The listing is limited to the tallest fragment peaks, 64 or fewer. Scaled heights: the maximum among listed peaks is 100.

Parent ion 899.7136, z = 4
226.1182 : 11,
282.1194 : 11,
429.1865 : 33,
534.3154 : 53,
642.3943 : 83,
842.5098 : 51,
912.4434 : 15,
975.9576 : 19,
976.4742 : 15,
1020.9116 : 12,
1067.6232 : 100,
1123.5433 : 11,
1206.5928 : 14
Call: SGHFPWTVPSQEYSHPLPPTPSVPQSLPSLAVR - 90%
Modifications: none
Formula: C166H247N43O47
Error: -0.2 ppm
Intensity explained: 90%
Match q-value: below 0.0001
Species: Homo sapiens
Observed mass: 3594.825 Da
What each peak is:
226.12 → internal PQ
282.12 → b3
429.19 → b4
534.32 → y10^2+
642.39 → y6
842.51 → y8
912.44 → b8
975.96 → b17^2+
1067.62 → y10
1123.54 → b20^2+

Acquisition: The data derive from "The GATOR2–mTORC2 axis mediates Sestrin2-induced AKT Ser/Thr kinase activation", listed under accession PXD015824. Organism: Homo sapiens. Sample details: strain: HepG2; material: cell lysate; extract: anti-Flag pull-down; time: 24 h after adenovirus. Protease for the digest: trypsin. Recorded with HCD fragmentation (instrument: Orbitrap Fusion).